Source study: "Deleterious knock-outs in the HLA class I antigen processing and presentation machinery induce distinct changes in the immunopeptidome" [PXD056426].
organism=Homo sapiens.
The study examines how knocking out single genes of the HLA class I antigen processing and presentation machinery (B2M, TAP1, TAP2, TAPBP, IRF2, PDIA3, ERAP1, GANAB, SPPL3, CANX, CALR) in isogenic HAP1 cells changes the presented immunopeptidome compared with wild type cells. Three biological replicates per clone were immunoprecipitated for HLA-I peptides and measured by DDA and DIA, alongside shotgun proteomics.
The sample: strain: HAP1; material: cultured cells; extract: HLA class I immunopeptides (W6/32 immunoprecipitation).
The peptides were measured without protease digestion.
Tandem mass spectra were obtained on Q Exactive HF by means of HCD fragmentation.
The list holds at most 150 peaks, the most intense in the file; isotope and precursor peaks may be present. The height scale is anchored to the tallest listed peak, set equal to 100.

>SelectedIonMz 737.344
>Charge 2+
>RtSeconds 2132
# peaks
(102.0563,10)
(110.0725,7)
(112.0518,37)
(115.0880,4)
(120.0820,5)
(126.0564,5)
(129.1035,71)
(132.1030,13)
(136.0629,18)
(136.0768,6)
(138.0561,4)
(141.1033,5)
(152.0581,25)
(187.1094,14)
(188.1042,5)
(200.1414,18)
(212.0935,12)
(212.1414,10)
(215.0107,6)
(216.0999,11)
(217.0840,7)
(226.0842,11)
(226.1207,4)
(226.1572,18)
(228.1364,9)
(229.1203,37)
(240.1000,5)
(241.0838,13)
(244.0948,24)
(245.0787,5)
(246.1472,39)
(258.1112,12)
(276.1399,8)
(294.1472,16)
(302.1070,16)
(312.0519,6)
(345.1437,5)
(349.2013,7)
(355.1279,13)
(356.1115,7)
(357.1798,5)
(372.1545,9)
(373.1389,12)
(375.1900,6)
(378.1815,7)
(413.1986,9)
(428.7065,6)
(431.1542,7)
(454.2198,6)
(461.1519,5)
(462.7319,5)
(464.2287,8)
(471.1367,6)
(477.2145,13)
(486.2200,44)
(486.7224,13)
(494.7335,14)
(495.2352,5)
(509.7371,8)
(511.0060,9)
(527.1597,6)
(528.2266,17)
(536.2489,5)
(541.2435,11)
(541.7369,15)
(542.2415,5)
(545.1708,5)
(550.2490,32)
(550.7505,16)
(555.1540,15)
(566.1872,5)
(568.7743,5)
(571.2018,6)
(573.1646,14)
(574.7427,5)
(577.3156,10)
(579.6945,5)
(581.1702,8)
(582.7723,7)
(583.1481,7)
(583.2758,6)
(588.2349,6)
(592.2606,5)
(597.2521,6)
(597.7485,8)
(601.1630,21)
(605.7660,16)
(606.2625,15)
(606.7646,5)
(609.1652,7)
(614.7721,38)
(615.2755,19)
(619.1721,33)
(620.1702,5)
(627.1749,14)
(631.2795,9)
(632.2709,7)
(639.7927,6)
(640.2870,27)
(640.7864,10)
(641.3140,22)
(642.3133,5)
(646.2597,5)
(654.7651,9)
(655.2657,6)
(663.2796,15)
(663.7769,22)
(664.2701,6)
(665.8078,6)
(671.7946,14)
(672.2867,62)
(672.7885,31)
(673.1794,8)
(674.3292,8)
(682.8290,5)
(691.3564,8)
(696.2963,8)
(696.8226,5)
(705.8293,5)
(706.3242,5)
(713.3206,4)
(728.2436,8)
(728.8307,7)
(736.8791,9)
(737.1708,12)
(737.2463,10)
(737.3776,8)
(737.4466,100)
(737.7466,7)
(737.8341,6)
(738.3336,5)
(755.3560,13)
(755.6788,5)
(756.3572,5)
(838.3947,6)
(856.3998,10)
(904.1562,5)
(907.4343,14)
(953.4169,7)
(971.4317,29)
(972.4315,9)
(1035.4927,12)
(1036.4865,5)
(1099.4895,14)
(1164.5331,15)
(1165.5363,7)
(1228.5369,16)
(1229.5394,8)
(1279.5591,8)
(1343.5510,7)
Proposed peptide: KM[Oxidation]HDLNTDQENL - very high, 99%
Modifications: oxidation on M2
Molecular formula: C59H96N18O24S
Calculated monoisotopic mass: 1472.6566 Da
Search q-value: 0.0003
Species: Homo sapiens
Neutral mass: 1472.673 Da
Order not shown by the fragments: K1-M2
Annotated peaks:
132.1030,y1
246.1472,y2
375.1900,y3
276.1399,b2
413.1986,b3
528.2266,b4
641.3140,b5
755.3560,b6
378.1815,b6(2+)
856.3998,b7
428.7065,b7(2+)
971.4317,b8
486.2200,b8(2+)
1099.4895,b9
550.2490,b9(2+)
1228.5369,b10
614.7721,b10(2+)
671.7946,b11(2+)
228.1364,y2-H2O
229.1203,y2-NH3
357.1798,y3-H2O
212.1414,b2-CH4SO
349.2013,b3-CH4SO
464.2287,b4-CH4SO
577.3156,b5-CH4SO
691.3564,b6-CH4SO
838.3947,b7-H2O
907.4343,b8-CH4SO
953.4169,b8-H2O
477.2145,b8-H2O(2+)
1035.4927,b9-CH4SO
541.2435,b9-H2O(2+)
541.7369,b9-NH3(2+)
1164.5331,b10-CH4SO
605.7660,b10-H2O(2+)
663.2796,b11-NH3(2+)
728.8307,parent-NH3(2+)
345.1437,internal-TDQ
355.1279,internal-DQE-H2O
372.1545,internal-QEN
373.1389,internal-DQE
102.0563,imm(E)
110.0725,imm(H)
486.7224,b8(2+) isotope
542.2415,b9-NH3(2+) isotope
550.7505,b9(2+) isotope
606.2625,b10-H2O(2+) isotope
606.7646,b10-H2O(2+) 2nd isotope
615.2755,b10(2+) isotope
642.3133,b5 isotope
663.7769,b11-NH3(2+) isotope
664.2701,b11-NH3(2+) 2nd isotope
756.3572,b6 isotope
972.4315,b8 isotope
1036.4865,b9-CH4SO isotope
1165.5363,b10-CH4SO isotope
1229.5394,b10 isotope